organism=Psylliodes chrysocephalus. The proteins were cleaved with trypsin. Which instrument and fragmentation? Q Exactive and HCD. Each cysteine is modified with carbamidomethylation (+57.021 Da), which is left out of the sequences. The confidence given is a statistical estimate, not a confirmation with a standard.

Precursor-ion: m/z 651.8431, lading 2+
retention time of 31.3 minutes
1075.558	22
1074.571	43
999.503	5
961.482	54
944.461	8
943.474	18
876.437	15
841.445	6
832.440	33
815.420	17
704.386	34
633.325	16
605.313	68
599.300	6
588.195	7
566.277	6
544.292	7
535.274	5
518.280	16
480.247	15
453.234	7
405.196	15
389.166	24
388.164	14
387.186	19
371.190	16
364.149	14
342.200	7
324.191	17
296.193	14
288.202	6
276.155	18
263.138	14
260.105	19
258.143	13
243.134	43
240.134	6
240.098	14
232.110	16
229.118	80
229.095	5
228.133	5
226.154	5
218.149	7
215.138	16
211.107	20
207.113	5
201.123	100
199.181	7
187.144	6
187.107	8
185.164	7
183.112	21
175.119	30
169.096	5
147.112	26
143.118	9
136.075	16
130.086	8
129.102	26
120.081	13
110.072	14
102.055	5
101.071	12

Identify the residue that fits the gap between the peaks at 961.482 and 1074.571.
The observed gap, 113.089, agrees with the residue mass of leucine or isoleucine (L/I), 113.084.

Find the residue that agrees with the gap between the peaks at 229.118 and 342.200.
The gap is 113.082, which matches leucine or isoleucine (L/I), residue mass 113.084.

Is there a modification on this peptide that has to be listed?
None.

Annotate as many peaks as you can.
y1 (147.112); y2 (276.155); y3 (405.196); y4 (518.280); y5 (605.313); y6 (704.386); y7 (832.440); y8 (961.482); y9 (1074.571); b2 (229.118); b3 (342.200); b5 (599.300); y1-H2O (129.102); y1-NH3 (130.086); y2-H2O (258.143); y3-H2O (387.186); y7-NH3 (815.420); y8-H2O (943.474); y8-NH3 (944.461); b2-H2O (211.107); b3-H2O (324.191); b4-H2O (453.234); a1 (102.055); a2 (201.123); internal VS-H2O (169.096); internal VS (187.107); internal IE-CO (215.138); internal QV (228.133); internal IE (243.134); internal IEQ (371.190); immonium Q (101.071)

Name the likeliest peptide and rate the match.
{"EVIEQVSIEEK": 0.99}

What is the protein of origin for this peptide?
CHK kinase-like domain-containing protein (PSYICH_LOCUS1217, A0A9P0CJB1), residues 808 to 818.